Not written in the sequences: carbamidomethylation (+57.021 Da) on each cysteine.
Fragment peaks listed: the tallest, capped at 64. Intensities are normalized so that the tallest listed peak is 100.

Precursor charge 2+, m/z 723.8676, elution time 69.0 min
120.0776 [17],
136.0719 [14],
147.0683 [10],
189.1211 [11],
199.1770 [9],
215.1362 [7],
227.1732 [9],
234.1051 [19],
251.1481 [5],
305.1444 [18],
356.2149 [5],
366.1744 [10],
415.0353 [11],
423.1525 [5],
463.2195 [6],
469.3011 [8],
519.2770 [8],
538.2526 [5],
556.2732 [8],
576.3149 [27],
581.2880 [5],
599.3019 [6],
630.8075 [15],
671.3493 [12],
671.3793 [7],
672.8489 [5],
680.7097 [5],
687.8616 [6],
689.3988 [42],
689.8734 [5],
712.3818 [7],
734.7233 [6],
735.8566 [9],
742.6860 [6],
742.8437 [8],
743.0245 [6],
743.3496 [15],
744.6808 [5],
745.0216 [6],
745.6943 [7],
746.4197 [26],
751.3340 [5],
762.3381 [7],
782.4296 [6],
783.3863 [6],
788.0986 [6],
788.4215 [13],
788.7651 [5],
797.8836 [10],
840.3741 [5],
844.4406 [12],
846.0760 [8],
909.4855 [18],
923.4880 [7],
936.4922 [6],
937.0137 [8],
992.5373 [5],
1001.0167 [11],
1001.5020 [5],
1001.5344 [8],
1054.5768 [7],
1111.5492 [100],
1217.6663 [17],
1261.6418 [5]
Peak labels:
  189.1211 y2 +IG
  538.2526 y5 +SDF
  251.1481 b2 +HI
  366.1744 b3 +D
  576.3149 b5 +PI
  689.3988 b6 +L
  746.4197 b7 +G
  909.4855 b8 +Y
  1111.5492 b10 +SD
  556.2732 b10 2+
  671.3793 b6-H2O
  423.1525 int GYSD
  463.2195 int SDFI
Assignment: HIDPILGYSDFIG
Assignment confidence: near certain
Mods: none; Calculated monoisotopic mass: 1445.7191 Da; Share of listed intensity explained: 39%; Bond coverage: 8 of 12; Source protein: Succinate--CoA ligase [ADP-forming] subunit beta (sucC, A0A1N5VES4); Location: 133-145; Precursor neutral mass: 1445.721 Da; Order not shown by the fragments: H1-I2, P4-I5, S9-D10, I12-G13

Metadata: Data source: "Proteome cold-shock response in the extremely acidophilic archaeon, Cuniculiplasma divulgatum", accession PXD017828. Taxonomy: Cuniculiplasma divulgatum. Cells bead-beaten in ammonium bicarbonate with protease inhibitors; RapiGest denaturation, DTT/iodoacetamide, overnight trypsin digestion; glycophosphorylase B standard spiked; nanoACQUITY UPLC with SYNAPT G2-Si label-free quantification. The digestion used trypsin.